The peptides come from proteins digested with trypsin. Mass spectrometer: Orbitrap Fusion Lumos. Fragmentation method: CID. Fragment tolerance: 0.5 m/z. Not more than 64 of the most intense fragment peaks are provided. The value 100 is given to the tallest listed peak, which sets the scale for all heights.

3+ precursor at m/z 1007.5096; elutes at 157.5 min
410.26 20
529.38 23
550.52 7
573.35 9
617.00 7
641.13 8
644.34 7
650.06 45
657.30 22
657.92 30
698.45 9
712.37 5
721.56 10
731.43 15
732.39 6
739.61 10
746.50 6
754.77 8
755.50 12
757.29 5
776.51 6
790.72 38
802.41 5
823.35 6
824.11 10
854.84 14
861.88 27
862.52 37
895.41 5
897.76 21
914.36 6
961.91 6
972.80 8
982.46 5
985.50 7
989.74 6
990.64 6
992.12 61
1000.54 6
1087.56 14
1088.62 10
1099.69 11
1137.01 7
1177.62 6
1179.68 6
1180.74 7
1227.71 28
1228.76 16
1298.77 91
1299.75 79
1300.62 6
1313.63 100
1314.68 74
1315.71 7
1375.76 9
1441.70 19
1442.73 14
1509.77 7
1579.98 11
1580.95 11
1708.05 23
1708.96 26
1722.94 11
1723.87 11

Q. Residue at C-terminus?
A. Arginine, symbol R.

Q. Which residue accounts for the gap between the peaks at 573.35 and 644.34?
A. Gap 70.99: alanine (A), residue mass 71.04.

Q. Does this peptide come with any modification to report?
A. Yes. Modification list: a TMT 6/10/11-plex tag on the N-terminus.

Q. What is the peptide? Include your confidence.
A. [TMT6plex]-WIPLSSDAQAPLAQPESPTASAGDEPR, 99%

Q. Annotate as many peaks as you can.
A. y5 (573.35) | y6 (644.34) | y7 (731.43) | y8 (802.41) | y10 (1000.54) | y11 (1087.56) | y13 (1313.63) | y13++ (657.30) | y14 (1441.70) | y17 (1722.94) | y17++ (861.88) | y18++ (897.76) | b2 (529.38) | b4 (739.61) | b8 (1099.69) | b9 (1227.71) | b10 (1298.77) | b10++ (650.06) | b11++ (698.45) | b13 (1579.98) | b13++ (790.72) | b14 (1708.05) | b14++ (854.84) | y10-H2O (982.46) | y14-H2O++ (712.37) | y14++ or b4-H2O (721.56) | y7 M+1 (732.39) | y11 M+1 (1088.62) | b9 M+1 (1228.76) | b10 M+1 (1299.75) | y13 M+1 (1314.68) | y14 M+1 (1442.73) | b13 M+1 (1580.95) | b14 M+1 (1708.96) | y17 M+1 (1723.87)

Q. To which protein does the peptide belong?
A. OTU domain-containing protein 7B (OTUD7B, Q6GQQ9), residues 433 to 459.